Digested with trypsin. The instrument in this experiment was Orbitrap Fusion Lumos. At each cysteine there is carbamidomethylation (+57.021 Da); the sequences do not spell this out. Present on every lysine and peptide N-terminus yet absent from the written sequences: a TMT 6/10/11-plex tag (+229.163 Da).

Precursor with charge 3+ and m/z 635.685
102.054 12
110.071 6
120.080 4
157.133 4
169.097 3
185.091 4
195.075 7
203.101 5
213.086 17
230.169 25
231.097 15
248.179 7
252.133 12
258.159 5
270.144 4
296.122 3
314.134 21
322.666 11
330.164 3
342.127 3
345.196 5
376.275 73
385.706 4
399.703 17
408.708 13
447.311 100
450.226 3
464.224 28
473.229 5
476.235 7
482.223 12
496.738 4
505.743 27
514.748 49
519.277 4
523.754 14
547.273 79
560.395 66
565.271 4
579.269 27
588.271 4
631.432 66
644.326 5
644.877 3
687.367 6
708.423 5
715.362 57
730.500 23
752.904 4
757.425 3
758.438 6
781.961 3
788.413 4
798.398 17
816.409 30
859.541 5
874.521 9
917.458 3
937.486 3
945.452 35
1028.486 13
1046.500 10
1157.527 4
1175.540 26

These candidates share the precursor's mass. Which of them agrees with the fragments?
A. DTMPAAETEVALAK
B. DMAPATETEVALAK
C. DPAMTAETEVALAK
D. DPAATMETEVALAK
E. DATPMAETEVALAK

B
The number of matched b and y ions is 11 for A, 15 for B, 12 for C, 11 for D and 11 for E.

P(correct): 99%
Annotated peaks: 447.311 is y2, 547.273 is b3, 376.275 is y1, 560.395 is y3, 631.432 is y4, 715.362 is b5, 945.452 is b7, 816.409 is b6, 1175.540 is b9, 230.169 is tag ion, 730.500 is y5, 798.398 is b6-H2O, 213.086 is TE-H2O internal, 231.097 is TE internal, 1028.486 is b8-H2O, 102.054 is imm(E), 252.133 is PAT-H2O internal, 1046.500 is b8, 476.235 is b2, 687.367 is a5, 345.196 is b1, 859.541 is y6, 644.326 is b4, 203.101 is TE-CO internal, 788.413 is a6, 519.277 is a3, 270.144 is PAT internal, 1157.527 is b9-H2O, 330.164 is TEV internal, 917.458 is a7, 169.097 is AP internal